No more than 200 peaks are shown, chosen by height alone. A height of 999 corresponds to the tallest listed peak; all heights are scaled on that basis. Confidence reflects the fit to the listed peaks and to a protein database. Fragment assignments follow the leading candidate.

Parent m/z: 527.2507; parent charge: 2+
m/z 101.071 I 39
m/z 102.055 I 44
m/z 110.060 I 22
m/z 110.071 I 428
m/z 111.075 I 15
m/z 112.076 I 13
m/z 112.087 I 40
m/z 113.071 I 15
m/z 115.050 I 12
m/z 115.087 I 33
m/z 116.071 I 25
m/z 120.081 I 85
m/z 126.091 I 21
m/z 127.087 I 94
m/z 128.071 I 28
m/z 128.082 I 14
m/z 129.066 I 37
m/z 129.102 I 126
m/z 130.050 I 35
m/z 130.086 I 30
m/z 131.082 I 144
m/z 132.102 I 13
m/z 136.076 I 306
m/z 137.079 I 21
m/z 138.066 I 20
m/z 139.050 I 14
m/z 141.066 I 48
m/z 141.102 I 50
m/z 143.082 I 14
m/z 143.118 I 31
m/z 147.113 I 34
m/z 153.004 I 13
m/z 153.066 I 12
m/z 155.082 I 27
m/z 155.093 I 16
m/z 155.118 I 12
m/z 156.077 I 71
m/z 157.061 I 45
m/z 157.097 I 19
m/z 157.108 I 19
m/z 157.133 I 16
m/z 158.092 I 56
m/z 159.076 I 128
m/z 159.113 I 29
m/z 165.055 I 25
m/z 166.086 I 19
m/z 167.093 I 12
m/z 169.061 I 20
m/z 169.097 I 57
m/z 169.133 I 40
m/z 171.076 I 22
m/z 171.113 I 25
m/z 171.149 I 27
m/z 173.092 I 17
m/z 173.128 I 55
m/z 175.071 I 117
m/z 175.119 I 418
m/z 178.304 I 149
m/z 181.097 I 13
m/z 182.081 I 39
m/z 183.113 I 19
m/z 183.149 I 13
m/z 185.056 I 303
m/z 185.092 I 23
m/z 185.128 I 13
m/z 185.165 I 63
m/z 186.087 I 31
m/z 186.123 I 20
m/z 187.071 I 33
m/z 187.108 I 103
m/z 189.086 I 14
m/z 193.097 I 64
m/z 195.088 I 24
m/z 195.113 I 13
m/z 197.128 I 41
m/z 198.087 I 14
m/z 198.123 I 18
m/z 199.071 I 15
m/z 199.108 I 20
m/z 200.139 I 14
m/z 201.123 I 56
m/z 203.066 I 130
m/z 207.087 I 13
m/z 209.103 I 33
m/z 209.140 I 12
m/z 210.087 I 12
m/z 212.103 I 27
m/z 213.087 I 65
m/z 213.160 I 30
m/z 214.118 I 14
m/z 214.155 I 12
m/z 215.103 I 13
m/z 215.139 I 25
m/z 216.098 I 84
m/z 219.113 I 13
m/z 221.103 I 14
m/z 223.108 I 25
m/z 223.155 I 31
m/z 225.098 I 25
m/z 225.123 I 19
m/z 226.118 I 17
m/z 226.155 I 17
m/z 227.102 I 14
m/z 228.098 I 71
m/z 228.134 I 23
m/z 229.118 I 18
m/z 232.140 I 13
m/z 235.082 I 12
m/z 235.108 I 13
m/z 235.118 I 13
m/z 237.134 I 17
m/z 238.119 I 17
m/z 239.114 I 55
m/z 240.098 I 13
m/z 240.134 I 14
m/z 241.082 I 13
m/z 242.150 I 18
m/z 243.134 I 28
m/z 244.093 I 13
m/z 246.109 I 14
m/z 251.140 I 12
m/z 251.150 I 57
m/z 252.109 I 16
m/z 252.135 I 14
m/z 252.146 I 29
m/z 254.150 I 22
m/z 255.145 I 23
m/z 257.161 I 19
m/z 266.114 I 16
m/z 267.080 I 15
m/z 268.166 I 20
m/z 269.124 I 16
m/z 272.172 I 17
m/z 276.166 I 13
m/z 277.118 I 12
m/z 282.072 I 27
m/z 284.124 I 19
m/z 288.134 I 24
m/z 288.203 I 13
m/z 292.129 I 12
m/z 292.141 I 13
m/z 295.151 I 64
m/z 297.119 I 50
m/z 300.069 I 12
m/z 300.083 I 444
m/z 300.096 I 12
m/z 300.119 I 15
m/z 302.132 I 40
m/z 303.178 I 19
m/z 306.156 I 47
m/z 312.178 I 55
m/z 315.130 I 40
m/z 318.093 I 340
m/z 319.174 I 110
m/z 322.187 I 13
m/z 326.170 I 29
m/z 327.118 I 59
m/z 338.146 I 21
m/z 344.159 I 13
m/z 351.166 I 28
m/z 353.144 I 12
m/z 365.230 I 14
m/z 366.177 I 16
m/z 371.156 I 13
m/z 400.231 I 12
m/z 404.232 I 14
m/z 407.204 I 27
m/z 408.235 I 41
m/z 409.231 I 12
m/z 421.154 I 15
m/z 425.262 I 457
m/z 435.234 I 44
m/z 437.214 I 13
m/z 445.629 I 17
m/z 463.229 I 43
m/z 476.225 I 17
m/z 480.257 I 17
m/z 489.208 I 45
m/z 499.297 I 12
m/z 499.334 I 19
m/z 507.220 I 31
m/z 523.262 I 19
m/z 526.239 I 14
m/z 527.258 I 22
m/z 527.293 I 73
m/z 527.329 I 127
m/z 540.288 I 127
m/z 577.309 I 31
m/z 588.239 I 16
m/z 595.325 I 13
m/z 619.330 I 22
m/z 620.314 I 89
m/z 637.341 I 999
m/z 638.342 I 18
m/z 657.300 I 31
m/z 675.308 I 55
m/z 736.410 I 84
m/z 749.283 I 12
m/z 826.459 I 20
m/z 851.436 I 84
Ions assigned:
mz,ion
175.12,y1
312.18,y2
425.26,y3
540.29,y4
637.34,y5
319.17,y5++
736.41,y6
851.44,y7
203.07,b2
318.09,b3
157.11,y1-H2O
158.09,y1-NH3
295.15,y2-NH3
408.24,y3-NH3
523.26,y4-NH3
619.33,y5-H2O
620.31,y5-NH3
185.06,b2-H2O
300.08,b3-H2O
175.07,a2
169.13,internal-VP-CO
185.09,internal-PD-CO
187.11,internal-DV-CO
197.13,internal-VP
201.12,internal-DL-CO
213.09,internal-PD
215.10,internal-DV
223.16,internal-LH-CO
229.12,internal-DL
251.15,internal-LH
284.12,internal-SDV-H2O
302.13,internal-SDV
326.17,internal-PDL
366.18,internal-DLH
463.23,internal-PDLH
110.07,imm H
112.09,imm R-NH3
111.08,imm H 13C
638.34,y5 13C
Assignment: DSDVPDLHR 99%
Molecular formula: C43H68N14O17
Precursor mass error: -1.7 ppm
Share of listed intensity explained: 51%
Bond coverage: 7 of 8
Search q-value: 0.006
Source protein: TRUD domain-containing protein (O3P69_010354, A0AAW0TSV8)
Precursor neutral mass: 1052.487 Da

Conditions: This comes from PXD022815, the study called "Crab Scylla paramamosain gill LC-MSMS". The sample under study is from Scylla paramamosain. For digestion, trypsin was used. The fragmentation method was HCD, and the measurements were made on Orbitrap Fusion Lumos.